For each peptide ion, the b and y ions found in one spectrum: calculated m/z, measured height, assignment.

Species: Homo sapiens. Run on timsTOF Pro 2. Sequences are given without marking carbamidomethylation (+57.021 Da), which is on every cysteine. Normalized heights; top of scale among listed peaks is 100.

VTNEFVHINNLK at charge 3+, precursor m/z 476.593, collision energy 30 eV
> 369.716 ... 100% y6 2+
> 374.240 ... 66% y3
> 557.306 ... 75% y9 2+
> 601.367 ... 50% y5
> 614.328 ... 34% y10 2+
> 664.852 ... 65% y11 2+
> 738.426 ... 91% y6
> 837.494 ... 88% y7
> 984.562 ... 42% y8
> 1113.605 ... 75% y9

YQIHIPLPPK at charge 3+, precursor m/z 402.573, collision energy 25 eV
> 244.166 ... 100% y2
> 292.129 ... 58% b2
> 341.218 ... 55% y3
> 405.213 ... 42% b3
> 454.302 ... 37% y4
> 457.795 ... 71% y8 2+
> 542.272 ... 61% b4
> 551.355 ... 77% y5
> 655.356 ... 63% b5
> 664.439 ... 30% y6
> 752.409 ... 44% b6
> 801.498 ... 21% y7
> 865.493 ... 32% b7

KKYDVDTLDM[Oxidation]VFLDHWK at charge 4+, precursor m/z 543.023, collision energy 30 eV
> 333.192 ... 42% y2
> 535.287 ... 55% b4
> 539.774 ... 86% b9 2+
> 546.271 ... 7% y8 2+
> 585.278 ... 44% y4
> 662.826 ... 100% b11 2+
> 698.362 ... 42% y5
> 845.430 ... 26% y6
> 944.499 ... 60% y7

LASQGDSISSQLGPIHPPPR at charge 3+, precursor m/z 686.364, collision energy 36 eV
> 272.160 ... 48% b3
> 272.172 ... 39% y2
> 400.219 ... 46% b4
> 407.240 ... 34% y7 2+
> 457.241 ... 43% b5
> 466.277 ... 79% y4
> 492.293 ... 59% y9 2+
> 572.267 ... 5% b6
> 599.838 ... 61% y11 2+
> 603.336 ... 44% y5
> 643.354 ... 64% y12 2+
> 659.299 ... 29% b7
> 699.896 ... 38% y13 2+
> 743.412 ... 54% y14 2+
> 772.384 ... 42% b8
> 800.926 ... 62% y15 2+
> 813.473 ... 70% y7
> 829.436 ... 100% y16 2+
> 870.494 ... 41% y8
> 893.460 ... 61% b18 2+
> 893.466 ... 46% y17 2+
> 936.982 ... 46% y18 2+
> 972.500 ... 37% y19 2+
> 983.578 ... 31% y9
> 1198.669 ... 21% y11
> 1285.701 ... 20% y12
> 1398.785 ... 16% y13